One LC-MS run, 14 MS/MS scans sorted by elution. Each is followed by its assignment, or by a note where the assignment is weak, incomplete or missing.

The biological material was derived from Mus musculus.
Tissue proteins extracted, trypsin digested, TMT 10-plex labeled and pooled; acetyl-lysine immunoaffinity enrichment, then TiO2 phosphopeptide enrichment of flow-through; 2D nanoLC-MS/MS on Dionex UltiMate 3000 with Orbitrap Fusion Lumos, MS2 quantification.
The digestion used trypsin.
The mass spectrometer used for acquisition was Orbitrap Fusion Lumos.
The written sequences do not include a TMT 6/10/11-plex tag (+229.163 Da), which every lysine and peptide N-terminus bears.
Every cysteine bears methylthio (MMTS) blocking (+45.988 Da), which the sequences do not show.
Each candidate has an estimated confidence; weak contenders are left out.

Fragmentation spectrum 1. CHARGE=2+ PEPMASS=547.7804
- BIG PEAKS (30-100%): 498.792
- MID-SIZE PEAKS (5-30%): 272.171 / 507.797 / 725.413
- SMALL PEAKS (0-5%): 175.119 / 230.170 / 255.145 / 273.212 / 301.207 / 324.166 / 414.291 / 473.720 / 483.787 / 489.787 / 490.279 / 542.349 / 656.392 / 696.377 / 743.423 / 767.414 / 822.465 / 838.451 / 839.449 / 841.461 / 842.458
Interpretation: ALQNS[Phospho]PR
Est. probability: 99%
Fragment matches: 175.119 y1+ +R | 272.171 y2+ +P | 301.207 b1+ +A | 414.291 b2+ +L | 542.349 b3+ +Q | 656.392 b4+ +N | 255.145 y2-NH3+ | 696.377 y6-H3PO4+ | 725.413 b5-H3PO4+ | 822.465 b6-H3PO4+ | 273.212 a1+ | 498.792 parent-H3PO4++ | 230.170 tag ion

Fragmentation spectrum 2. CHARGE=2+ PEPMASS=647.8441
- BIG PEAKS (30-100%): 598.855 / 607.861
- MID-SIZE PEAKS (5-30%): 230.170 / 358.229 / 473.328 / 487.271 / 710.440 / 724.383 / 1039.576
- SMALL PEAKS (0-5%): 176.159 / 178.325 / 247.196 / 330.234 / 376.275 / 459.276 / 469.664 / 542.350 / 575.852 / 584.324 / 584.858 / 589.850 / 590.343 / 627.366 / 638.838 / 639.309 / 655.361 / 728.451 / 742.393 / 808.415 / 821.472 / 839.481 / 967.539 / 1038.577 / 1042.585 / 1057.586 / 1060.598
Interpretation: QEPAS[Phospho]PK
Est. probability: 99%
Fragment matches: 376.275 y1+ +K | 473.328 y2+ +P | 808.415 y5+ +PAS[Phospho] | 358.229 b1+ +Q | 487.271 b2+ +E | 584.324 b3+ +P | 655.361 b4+ +A | 542.350 y3-H3PO4+ | 710.440 y5-H3PO4+ | 839.481 y6-H3PO4+ | 724.383 b5-H3PO4+ | 330.234 a1+ | 459.276 a2+ | 627.366 a4+ | 598.855 parent-H3PO4++ | 638.838 parent-H2O++ | 230.170 tag ion

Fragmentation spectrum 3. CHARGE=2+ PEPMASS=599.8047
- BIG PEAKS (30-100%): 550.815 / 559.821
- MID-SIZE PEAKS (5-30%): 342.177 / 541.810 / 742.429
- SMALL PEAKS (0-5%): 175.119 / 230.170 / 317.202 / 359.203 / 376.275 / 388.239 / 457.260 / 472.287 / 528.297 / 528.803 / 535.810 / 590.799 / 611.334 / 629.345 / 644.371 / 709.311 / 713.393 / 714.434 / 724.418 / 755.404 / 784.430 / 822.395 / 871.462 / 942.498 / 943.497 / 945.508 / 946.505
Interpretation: SAS[Phospho]ATLPSR
Est. probability: 99%
Fragment matches: 175.119 y1+ +R | 359.203 y3+ +PS | 472.287 y4+ +L | 644.371 y6+ +AT | 317.202 b1+ +S | 388.239 b2+ +A | 342.177 y3-NH3+ | 713.393 y7-H3PO4+ | 784.430 y8-H3PO4+ | 457.260 b3-H3PO4+ | 528.297 b4-H3PO4+ | 629.345 b5-H3PO4+ | 709.311 b5-H2O+ | 742.429 b6-H3PO4+ | 822.395 b6-H2O+ | 550.815 parent-H3PO4++ | 590.799 parent-H2O++ | 230.170 tag ion

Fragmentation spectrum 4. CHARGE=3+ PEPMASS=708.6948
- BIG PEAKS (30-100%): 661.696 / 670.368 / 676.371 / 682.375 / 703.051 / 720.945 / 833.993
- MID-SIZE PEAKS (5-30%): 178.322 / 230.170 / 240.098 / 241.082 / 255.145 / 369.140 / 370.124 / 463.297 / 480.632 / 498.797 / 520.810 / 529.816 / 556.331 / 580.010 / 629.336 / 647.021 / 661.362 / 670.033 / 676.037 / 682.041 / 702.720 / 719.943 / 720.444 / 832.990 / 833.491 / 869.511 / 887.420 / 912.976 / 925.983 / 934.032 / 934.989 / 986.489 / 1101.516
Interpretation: KGPTT[Phospho]DVEEAGQTPR
Est. probability: 70%
Alternative assignments: KGPT[Phospho]TDVEEAGQTPR (20%)
Fragment matches (first sequence): 629.336 y6+ | 887.420 y8+ +EE | 986.489 y9+ +V | 1101.516 y10+ +D | 255.145 y2-NH3+ | 463.297 b5-H3PO4++ | 520.810 b6-H3PO4++ | 676.037 parent-H3PO4+++ | 230.170 tag ion

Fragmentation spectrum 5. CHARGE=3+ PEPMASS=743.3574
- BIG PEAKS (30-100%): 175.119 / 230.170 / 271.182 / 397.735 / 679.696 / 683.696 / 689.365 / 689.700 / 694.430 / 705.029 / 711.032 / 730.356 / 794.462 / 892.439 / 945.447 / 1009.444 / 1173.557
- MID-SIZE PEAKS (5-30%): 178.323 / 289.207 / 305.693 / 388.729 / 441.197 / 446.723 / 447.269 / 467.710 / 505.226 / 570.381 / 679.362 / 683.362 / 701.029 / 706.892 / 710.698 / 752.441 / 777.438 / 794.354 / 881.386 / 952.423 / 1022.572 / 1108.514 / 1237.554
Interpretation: SM[Oxidation]GTGDSAGVEVPSS[Phospho]PLRR
Est. probability: 90%
Alternative assignments: SM[Oxidation]GTGDSAGVEVPS[Phospho]SPLRR (5%)
Fragment matches (first sequence): 175.119 y1+ +R | 271.182 y4++ +PLR | 892.439 y7+ +PSS[Phospho] | 446.723 y7++ | 794.354 b6+ | 881.386 b7+ +S | 952.423 b8+ +A | 1009.444 b9+ +G | 1108.514 b10+ +V | 1237.554 b11+ +E | 305.693 y5-H3PO4++ | 794.462 y7-H3PO4+ | 397.735 y7-H3PO4++ | 447.269 y8-H3PO4++ | 1022.572 y9-H3PO4+ | 730.356 b6-CH4SO+ | 945.447 b9-CH4SO+ | 1173.557 b11-CH4SO+ | 289.207 a1+ | 710.698 parent-H3PO4+++ | 230.170 tag ion

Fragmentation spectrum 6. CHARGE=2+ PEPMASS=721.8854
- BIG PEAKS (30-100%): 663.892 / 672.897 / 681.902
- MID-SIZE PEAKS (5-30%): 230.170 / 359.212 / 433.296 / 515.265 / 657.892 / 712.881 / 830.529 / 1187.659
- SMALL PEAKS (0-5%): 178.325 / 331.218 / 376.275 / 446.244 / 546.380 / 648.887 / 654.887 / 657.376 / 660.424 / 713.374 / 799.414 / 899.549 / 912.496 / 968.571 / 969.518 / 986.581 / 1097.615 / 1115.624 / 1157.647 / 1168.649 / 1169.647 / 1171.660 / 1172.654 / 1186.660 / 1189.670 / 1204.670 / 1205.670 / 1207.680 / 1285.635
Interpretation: ESS[Phospho]GLNLGK
Est. probability: 98%
Fragment matches: 376.275 y1+ +K | 433.296 y2+ +G | 546.380 y3+ +L | 660.424 y4+ +N | 830.529 y6+ +GL | 359.212 b1+ +E | 446.244 b2+ +S | 899.549 y7-H3PO4+ | 986.581 y8-H3PO4+ | 515.265 b3-H3PO4+ | 799.414 b6-H3PO4+ | 912.496 b7-H3PO4+ | 969.518 b8-H3PO4+ | 331.218 a1+ | 672.897 parent-H3PO4++ | 712.881 parent-H2O++ | 713.374 parent-NH3++ | 230.170 tag ion

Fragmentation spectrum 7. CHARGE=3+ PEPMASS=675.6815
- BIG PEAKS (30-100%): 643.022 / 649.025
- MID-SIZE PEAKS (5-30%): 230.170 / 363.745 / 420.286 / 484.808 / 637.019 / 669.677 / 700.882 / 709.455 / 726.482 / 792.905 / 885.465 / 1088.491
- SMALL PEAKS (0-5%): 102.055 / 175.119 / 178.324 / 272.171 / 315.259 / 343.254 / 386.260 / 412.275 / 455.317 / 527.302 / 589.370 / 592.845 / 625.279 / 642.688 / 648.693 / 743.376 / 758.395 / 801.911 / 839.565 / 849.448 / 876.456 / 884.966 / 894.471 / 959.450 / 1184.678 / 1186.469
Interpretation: IS[Phospho]DSESEELPKPR
Est. probability: 99%
Fragment matches: 175.119 y1+ +R | 272.171 y2+ +P | 726.482 y4+ +PK | 363.745 y4++ | 839.565 y5+ +L | 420.286 y5++ | 484.808 y6++ +E | 1184.678 y8+ +SE | 592.845 y8++ | 700.882 y10++ +SE | 758.395 y11++ +D | 343.254 b1+ +I | 625.279 b3+ +S[Phospho]D | 1186.469 b8+ | 709.455 y4-NH3+ | 792.905 y12-H3PO4++ | 412.275 b2-H3PO4+ | 527.302 b3-H3PO4+ | 743.376 b5-H3PO4+ | 959.450 b7-H3PO4+ | 1088.491 b8-H3PO4+ | 315.259 a1+ | 643.022 parent-H3PO4+++ | 669.677 parent-H2O+++ | 455.317 int PK | 102.055 imm. E | 230.170 tag ion

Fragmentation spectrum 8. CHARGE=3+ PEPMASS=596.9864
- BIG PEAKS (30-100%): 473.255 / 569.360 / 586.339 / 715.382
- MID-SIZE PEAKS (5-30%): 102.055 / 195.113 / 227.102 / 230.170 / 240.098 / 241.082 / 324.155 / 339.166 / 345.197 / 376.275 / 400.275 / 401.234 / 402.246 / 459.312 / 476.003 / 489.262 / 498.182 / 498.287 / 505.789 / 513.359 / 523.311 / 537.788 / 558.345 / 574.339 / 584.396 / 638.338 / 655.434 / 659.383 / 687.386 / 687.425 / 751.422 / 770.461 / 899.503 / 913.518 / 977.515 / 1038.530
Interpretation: DQLEPPEIDM[Oxidation]K
Est. probability: 99%
Fragment matches: 376.275 y1+ +K | 523.311 y2+ +M[Oxidation] | 638.338 y3+ +D | 751.422 y4+ +I | 977.515 y6+ +PE | 489.262 y6++ | 537.788 y7++ +P | 345.197 b1+ +D | 473.255 b2+ +Q | 586.339 b3+ +L | 715.382 b4+ +E | 1038.530 b7+ +PPE | 459.312 y2-CH4SO+ | 574.339 y3-CH4SO+ | 687.425 y4-CH4SO+ | 913.518 y6-CH4SO+ | 505.789 y7-CH4SO++ | 558.345 a3+ | 687.386 a4+ | 195.113 int PP | 227.102 int EP | 324.155 int EPP | 102.055 imm. E | 230.170 tag ion

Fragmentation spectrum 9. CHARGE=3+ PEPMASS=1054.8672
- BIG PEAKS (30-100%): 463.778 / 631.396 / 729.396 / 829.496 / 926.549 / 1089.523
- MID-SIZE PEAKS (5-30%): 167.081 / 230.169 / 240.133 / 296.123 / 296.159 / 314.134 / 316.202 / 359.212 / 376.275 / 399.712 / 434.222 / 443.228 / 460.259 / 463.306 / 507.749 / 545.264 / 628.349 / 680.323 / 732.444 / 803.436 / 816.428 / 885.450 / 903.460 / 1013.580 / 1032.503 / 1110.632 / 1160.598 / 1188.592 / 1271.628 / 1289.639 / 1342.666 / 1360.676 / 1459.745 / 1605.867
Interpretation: ETPATSSEGVTAVPSEIS[Phospho]PSPPTPASK
Est. probability: 85%
Alternative assignments: ETPATSSEGVTAVPS[Phospho]EISPSPPTPASK (10%)
Fragment matches (first sequence): 376.275 y1+ +K | 463.306 y2+ +S | 631.396 y4+ +PA | 316.202 y4++ | 732.444 y5+ +T | 829.496 y6+ +P | 926.549 y7+ +P | 463.778 y7++ | 1013.580 y8+ +S | 1110.632 y9+ +P | 359.212 b1+ +E | 460.259 b2+ +T | 628.349 b4+ +PA | 729.396 b5+ +T | 816.428 b6+ +S | 903.460 b7+ +S | 1032.503 b8+ +E | 1089.523 b9+ +G | 1188.592 b10+ +V | 1289.639 b11+ +T | 1360.676 b12+ +A | 1459.745 b13+ +V | 1605.867 y14-H3PO4+ | 803.436 y14-H3PO4++ | 885.450 b7-H2O+ | 1271.628 b11-H2O+ | 1342.666 b12-H2O+ | 1160.598 a10+ | 296.123 int PSE-H2O | 296.159 int PPT | 314.134 int PSE | 230.169 tag ion

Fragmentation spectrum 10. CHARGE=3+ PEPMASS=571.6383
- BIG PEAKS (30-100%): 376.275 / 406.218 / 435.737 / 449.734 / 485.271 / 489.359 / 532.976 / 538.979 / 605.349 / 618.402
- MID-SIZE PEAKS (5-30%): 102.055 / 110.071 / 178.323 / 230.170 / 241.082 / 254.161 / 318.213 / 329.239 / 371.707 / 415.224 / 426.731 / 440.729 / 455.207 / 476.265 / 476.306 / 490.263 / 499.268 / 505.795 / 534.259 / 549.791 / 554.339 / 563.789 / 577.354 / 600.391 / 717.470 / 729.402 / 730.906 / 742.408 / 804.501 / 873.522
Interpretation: VFEHS[Phospho]SVELK
Est. probability: 98%
Fragment matches: 376.275 y1+ +K | 489.359 y2+ +L | 618.402 y3+ +E | 717.470 y4+ +V | 804.501 y5+ +S | 329.239 b1+ +V | 476.306 b2+ +F | 605.349 b3+ +E | 742.408 b4+ +H | 371.707 b4++ | 455.207 b5++ +S[Phospho] | 600.391 y3-H2O+ | 873.522 y6-H3PO4+ | 505.795 y7-H3PO4++ | 406.218 b5-H3PO4++ | 449.734 b6-H3PO4++ | 499.268 b7-H3PO4++ | 563.789 b8-H3PO4++ | 577.354 a3+ | 538.979 parent-H3PO4+++ | 102.055 imm. E | 110.071 imm. H | 230.170 tag ion

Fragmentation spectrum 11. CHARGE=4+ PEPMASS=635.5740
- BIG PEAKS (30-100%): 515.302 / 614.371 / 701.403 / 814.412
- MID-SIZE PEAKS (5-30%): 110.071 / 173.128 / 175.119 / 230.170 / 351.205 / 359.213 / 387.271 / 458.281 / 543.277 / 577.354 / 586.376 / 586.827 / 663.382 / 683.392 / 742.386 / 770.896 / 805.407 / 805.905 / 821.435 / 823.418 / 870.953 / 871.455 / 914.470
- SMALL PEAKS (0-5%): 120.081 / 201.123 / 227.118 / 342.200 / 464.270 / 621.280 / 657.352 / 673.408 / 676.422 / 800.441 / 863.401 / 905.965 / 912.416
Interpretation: EVGVSISGS[Phospho]TVREEHFEVLR
Est. probability: 60%
Alternative assignments: EVGVSISGST[Phospho]VREEHFEVLR (40%)
Fragment matches (first sequence): 175.119 y1+ +R | 387.271 y3+ +VL | 663.382 y5+ +FE | 800.441 y6+ +H | 657.352 y10++ | 863.401 y14++ | 359.213 b1+ +E | 458.281 b2+ +V | 515.302 b3+ +G | 614.371 b4+ +V | 701.403 b5+ +S | 805.905 b13++ | 742.386 y12-H3PO4++ | 770.896 y13-H3PO4++ | 814.412 y14-H3PO4++ | 870.953 y15-H3PO4++ | 914.470 y16-H3PO4++ | 683.392 b5-H2O+ | 821.435 b14-H3PO4++ | 586.376 a4+ | 673.408 a5+ | 173.128 int SI-CO | 201.123 int SI | 342.200 int EVL | 110.071 imm. H | 120.081 imm. F | 230.170 tag ion | 871.455 y15-H3PO4++ M+1

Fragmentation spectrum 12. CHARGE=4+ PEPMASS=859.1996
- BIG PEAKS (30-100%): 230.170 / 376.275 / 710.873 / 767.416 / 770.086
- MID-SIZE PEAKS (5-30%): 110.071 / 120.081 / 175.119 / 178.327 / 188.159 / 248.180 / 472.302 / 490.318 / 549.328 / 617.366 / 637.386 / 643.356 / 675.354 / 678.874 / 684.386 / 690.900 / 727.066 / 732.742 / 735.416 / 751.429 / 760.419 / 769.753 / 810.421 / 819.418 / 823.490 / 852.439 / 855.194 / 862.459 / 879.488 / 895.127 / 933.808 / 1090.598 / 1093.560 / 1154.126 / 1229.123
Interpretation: LGKADETKDEQFEQCVQNFNK
Est. probability: 99%
Fragment matches: 376.275 y1+ +K | 490.318 y2+ +N | 637.386 y3+ +F | 751.429 y4+ +N | 879.488 y5+ +Q | 472.302 b5++ | 823.490 b9++ | 549.328 b9+++ | 727.066 b13+++ | 1154.126 b14++ +Q | 769.753 b14+++ | 819.418 b15+++ +C | 852.439 b16+++ +V | 895.127 b17+++ +Q | 862.459 y5-NH3+ | 120.081 imm. F | 230.170 tag ion | 770.086 b14+++ M+1

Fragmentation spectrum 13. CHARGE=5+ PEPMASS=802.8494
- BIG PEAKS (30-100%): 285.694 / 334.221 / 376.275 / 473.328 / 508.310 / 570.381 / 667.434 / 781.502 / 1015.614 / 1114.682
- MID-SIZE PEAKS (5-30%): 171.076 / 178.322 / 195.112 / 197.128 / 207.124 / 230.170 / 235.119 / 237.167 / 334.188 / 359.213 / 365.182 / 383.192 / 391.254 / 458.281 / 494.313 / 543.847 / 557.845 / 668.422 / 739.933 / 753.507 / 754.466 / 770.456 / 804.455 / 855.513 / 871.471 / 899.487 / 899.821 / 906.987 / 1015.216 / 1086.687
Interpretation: EVPLLPHVPPTS[Phospho]PPKSPVSDTLSGALTSPPPK
Est. probability: 65%
Alternative assignments: EVPLLPHVPPTSPPKS[Phospho]PVSDTLSGALTSPPPK (10%); EVPLLPHVPPT[Phospho]SPPKSPVSDTLSGALTSPPPK (10%); something unlisted (15%)
Fragment matches (first sequence): 376.275 y1+ +K | 473.328 y2+ +P | 237.167 y2++ | 570.381 y3+ +P | 285.694 y3++ | 667.434 y4+ +P | 334.221 y4++ | 754.466 y5+ +S | 855.513 y6+ +T | 359.213 b1+ +E | 458.281 b2+ +V | 668.422 b4+ +PL | 781.502 b5+ +L | 1015.614 b7+ +PH | 508.310 b7++ | 1114.682 b8+ +V | 557.845 b8++ | 804.455 b18+++ | 739.933 b12-H3PO4++ | 753.507 a5+ | 1086.687 a8+ | 195.112 int PP | 197.128 int VP | 207.124 int PH-CO | 235.119 int PH | 334.188 int PHV | 383.192 int TSPP | 230.170 tag ion

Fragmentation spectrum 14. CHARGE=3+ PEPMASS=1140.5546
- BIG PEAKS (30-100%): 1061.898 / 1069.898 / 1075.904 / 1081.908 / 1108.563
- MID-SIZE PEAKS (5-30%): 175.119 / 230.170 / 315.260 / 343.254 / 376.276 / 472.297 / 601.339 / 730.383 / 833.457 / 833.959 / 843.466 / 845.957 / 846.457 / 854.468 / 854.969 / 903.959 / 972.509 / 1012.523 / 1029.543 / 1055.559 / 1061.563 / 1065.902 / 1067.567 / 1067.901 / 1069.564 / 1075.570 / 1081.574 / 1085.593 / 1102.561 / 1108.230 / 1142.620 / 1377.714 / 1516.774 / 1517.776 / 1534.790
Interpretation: LEEELELGFSAS[Phospho]PPSRSPPRFELSS[Phospho]LR
Est. probability: 20%
Alternative assignments: LEEELELGFSAS[Phospho]PPSRS[Phospho]PPRFELSSLR (15%); LEEELELGFSAS[Phospho]PPSRSPPRFELS[Phospho]SLR (15%); LEEELELGFSASPPSRS[Phospho]PPRFELSS[Phospho]LR (10%); something unlisted (40%)
Fragment matches (first sequence): 175.119 y1+ +R | 343.254 b1+ +L | 472.297 b2+ +E | 601.339 b3+ +E | 730.383 b4+ +E | 843.466 b5+ +L | 972.509 b6+ +E | 1085.593 b7+ +L | 1142.620 b8+ +G | 833.457 y7-H3PO4+ | 854.468 y15-H3PO4++ | 1516.774 b12-H3PO4+ | 315.260 a1+ | 230.170 tag ion | 854.969 y15-H3PO4++ M+1 | 1517.776 b12-H3PO4+ M+1